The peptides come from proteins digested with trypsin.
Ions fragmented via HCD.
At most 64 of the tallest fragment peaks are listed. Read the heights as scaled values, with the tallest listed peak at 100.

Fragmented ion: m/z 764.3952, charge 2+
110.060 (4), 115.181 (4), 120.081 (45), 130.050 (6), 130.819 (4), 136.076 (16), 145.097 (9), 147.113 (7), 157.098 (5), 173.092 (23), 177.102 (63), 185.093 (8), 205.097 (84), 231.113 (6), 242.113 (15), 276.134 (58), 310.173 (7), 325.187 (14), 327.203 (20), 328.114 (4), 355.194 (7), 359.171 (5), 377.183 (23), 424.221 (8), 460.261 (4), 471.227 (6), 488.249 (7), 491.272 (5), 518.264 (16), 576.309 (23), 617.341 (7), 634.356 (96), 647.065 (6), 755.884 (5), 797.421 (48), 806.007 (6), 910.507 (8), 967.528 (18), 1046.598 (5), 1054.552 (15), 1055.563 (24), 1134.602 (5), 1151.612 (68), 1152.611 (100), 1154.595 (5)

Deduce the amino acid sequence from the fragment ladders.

Neutral mass 1526.776 Da (precursor m/z 764.3952, 2+).

y ions: C-terminus first, starting mass water plus a proton (19.018):
y1 147.113: +128.095 = K
y2 310.173: +163.060 = Y
y3 424.221: +114.048 = N
y5 634.356: +210.135 = possibly L/I + P
y6 797.421: +163.065 = Y
y7 910.507: +113.086 = L/I
y8 967.528: +57.021 = G
y9 1054.552: +87.024 = S
y10 1151.612: +97.060 = P
Step from the final y ion to the whole peptide (MH+): 376.17 = residues not identified by this step

b ladder, starting at 1.007 for a proton, read from the N-terminus:
b2 205.097: +204.090 = possibly F + G
b3 276.134: +71.037 = A
b4 377.183: +101.049 = T

Combined: (204.090 Da)ATPSGLY(210.135 Da)NYK. These steps give only the mass of each gap. I and L are not distinguished.

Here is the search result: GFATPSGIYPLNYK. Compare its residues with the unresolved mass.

- GF: calculated 204.090, observed 204.090
- PL: calculated 210.137, observed 210.135
Its calculated mass is 1526.777 Da, and the precursor gives 1526.776.

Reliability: 99%
Matched peaks:
634.356  y5
205.097  b2
1151.612  y10
177.102  a2
276.134  b3
797.421  y6
120.081  imm F
173.092  internal-AT
377.183  b4
576.309  y10^2+
967.528  y8
136.076  imm Y
518.264  internal-PSGIY
1054.552  y9
242.113  internal-PSG
325.187  internal-PLN
145.097  internal-AT-CO
424.221  y3
910.507  y7
185.093  internal-PS
488.249  internal-YPLN
310.173  y2
147.113  y1
359.171  b4-H2O
755.884  precursor-NH3^2+
157.098  internal-PS-CO